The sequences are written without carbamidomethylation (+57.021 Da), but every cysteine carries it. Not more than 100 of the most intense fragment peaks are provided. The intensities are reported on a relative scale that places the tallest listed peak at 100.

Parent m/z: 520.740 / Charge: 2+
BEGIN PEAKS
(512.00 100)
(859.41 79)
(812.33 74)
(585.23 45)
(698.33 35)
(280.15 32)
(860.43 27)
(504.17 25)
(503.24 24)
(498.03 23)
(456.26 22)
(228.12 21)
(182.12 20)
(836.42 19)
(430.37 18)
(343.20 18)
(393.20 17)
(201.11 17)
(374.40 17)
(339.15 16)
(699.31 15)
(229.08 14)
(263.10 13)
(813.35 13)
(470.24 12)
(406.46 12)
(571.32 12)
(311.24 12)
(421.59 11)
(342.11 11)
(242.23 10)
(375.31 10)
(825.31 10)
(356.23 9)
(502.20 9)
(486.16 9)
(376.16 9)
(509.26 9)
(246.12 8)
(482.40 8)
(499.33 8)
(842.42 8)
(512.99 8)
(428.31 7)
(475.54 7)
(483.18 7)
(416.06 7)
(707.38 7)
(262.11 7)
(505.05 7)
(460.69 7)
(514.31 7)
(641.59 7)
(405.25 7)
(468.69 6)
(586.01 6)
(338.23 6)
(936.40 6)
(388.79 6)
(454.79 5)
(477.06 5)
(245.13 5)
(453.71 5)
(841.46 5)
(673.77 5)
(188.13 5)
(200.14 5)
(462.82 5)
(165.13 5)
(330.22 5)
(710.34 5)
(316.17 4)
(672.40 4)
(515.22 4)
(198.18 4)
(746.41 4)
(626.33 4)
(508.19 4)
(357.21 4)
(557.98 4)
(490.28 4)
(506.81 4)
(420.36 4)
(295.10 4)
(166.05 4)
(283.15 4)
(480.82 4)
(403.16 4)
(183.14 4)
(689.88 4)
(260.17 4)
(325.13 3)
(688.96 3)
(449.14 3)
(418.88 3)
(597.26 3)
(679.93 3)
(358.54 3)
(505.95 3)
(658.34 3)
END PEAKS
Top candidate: DLNLDKCY (confidence 99%)
Molecular formula: C44H69N11O16S; Calculated mass: 1039.4644 Da; Explained intensity: 45%; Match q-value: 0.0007; Taxon: Homo sapiens; Measured neutral mass: 1039.465 Da
Ion assignments: 182.12 y1+; 201.11 a2+; 229.08 b2+; 342.11 y2+; 343.20 b3+; 430.37 b7++; 456.26 b4+; 470.24 y3+; 512.00 prec-H2O++; 571.32 b5+; 585.23 y4+; 698.33 y5+; 812.33 y6+; 813.35 y6+ M+1; 841.46 b7-H2O+; 842.42 b7-NH3+; 859.41 b7+; 860.43 b7+ M+1

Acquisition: Species: Homo sapiens. Experimental condition: method: Orbitrap Fusion Lumos, chymotrypsin digest, CID. Proteolysis: chymotrypsin. For these spectra the fragmentation method was CID. MS2 resolution: low (0.5 m/z tolerance).